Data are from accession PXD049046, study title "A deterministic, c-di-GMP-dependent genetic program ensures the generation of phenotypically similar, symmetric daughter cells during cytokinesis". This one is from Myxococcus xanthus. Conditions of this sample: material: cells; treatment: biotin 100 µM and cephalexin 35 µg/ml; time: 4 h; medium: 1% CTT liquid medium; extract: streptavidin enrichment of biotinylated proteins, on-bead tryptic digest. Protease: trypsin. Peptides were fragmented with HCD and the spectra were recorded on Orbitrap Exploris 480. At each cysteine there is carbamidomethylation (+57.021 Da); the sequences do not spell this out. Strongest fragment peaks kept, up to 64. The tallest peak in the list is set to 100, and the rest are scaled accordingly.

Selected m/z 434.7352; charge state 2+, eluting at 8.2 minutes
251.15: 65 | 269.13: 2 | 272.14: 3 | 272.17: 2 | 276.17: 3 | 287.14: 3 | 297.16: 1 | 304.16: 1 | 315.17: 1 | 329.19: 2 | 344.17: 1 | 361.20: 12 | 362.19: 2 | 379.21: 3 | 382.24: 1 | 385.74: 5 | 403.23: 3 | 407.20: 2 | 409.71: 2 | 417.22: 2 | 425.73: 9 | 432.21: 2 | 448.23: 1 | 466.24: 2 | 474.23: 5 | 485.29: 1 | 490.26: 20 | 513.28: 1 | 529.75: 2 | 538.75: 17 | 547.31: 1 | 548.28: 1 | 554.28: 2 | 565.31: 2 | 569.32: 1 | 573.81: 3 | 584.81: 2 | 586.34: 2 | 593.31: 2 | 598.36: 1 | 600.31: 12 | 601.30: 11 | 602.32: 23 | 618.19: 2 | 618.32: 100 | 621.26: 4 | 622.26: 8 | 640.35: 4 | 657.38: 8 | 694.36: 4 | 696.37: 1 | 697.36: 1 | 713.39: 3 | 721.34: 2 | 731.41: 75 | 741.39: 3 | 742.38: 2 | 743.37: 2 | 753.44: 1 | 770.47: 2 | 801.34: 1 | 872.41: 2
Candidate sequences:
1. HLQSVER - confident, 99%
Formula: C36H61N13O12 | Matched intensity: 70% | Bonds covered: 5 of 6 | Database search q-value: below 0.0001 | Protein match: Transcription elongation factor GreA (greA, A0AAE6G014) | Residues: 24-30 | Observed mass: 867.456 Da
Annotated peaks: y(5) = 618.32, y(6) = 731.41, b(2) = 251.15, y(4) = 490.26, b(3)-H2O = 361.20, y(5)-H2O = 600.31, y(5)-NH3 = 601.30, prec-H2O^2 = 425.73, b(3) = 379.21, y(2)-NH3 = 287.14, y(3) = 403.23, b(5) = 565.31, b(4) = 466.24, y(2) = 304.16, QSV-H2O internal = 297.16, QSV internal = 315.17, b(5)-H2O = 547.31, b(4)-H2O = 448.23